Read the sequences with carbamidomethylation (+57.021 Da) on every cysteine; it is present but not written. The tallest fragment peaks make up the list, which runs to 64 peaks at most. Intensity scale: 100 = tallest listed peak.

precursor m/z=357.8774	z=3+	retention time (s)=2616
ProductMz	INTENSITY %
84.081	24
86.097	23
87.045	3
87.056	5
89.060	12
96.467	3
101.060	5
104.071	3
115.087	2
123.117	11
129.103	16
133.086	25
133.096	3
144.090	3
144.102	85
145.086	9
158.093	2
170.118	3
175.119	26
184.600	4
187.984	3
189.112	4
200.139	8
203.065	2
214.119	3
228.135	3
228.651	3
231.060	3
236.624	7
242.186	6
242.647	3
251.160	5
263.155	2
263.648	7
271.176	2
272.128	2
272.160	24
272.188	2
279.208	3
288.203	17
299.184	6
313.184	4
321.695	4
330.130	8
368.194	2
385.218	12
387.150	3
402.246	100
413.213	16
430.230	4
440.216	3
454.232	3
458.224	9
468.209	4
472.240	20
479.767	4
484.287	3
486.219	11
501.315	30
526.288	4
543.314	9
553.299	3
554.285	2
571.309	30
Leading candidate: LKDDVVNIR
Est. probability: 99%
PTMs: none | Molecular formula: C46H82N14O15 | Monoisotopic mass: 1070.6084 Da | Mass error: +1.8 ppm | Backbone bonds with an ion: 7 of 8 | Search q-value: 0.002 | Protein: Uncharacterized protein (WBGene00104946, A0A8R1YFW3) | Taxon: Pristionchus pacificus | Precursor neutral mass: 1070.610 Da | Order not fixed by the main ion series: none
Assignments: 175.119 y1, 288.203 y2, 402.246 y3, 501.315 y4, 251.160 y4^2, 479.767 y8^2, 242.186 b2, 472.240 b4, 236.624 b4^2, 571.309 b5, 158.093 y1-NH3, 271.176 y2-NH3, 385.218 y3-NH3, 484.287 y4-NH3, 242.647 y4-NH3^2, 454.232 b4-H2O, 553.299 b5-H2O, 554.285 b5-NH3, 543.314 a5, 200.139 int(NI-CO), 203.065 int(DD-CO), 214.119 int(VN), 228.135 int(NI), 231.060 int(DD), 313.184 int(VVN), 330.130 int(DDV), 458.224 int(KDDV), 84.081 Imm-K-NH3, 86.097 Imm-L/I, 87.056 Imm-N

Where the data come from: Organisms in this study: Caenorhabditis briggsae and Pristionchus pacificus. Recorded for this sample: material: whole animals (gravid adults); genotype: wild type; treatment: IgG control (rabbit IgG); time: adult; extract: immunoprecipitation. Peptides were produced with trypsin as the protease. MS2 spectra: HCD, acquired on Q Exactive Plus.